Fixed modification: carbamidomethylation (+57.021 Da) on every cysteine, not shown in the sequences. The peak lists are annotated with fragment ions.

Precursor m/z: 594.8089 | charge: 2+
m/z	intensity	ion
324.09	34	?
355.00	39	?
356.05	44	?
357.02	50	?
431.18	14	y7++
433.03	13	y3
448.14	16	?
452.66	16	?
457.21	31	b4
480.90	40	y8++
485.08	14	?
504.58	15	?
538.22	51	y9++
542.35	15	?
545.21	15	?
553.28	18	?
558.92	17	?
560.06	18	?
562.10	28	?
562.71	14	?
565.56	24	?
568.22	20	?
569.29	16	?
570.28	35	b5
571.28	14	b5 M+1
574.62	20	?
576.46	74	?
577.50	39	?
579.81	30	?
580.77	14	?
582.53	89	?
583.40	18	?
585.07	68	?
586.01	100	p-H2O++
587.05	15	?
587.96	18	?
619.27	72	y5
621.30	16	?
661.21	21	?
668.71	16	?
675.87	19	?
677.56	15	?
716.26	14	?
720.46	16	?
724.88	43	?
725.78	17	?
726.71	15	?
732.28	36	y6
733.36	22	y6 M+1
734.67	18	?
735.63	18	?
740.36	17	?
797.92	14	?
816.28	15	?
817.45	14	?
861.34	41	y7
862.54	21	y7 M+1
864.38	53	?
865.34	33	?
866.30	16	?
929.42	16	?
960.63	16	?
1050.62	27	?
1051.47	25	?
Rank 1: LDVELSVEER
Certainty: near certain
Competing matches: none in contention
Chemical formula: C50H85N13O20
Calculated monoisotopic mass: 1187.6034 Da
Precursor mass error: -0.1 ppm
Bonds covered: 6 of 9

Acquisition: Origin (species): Ceratopteris richardii. Conditions of this sample: run type: fraction series; material: frond extract; extract: native extract, size exclusion chromatography. Proteins were proteolysed with trypsin. Spectra were acquired on Orbitrap Fusion. Fragment tolerance: 0.5 m/z.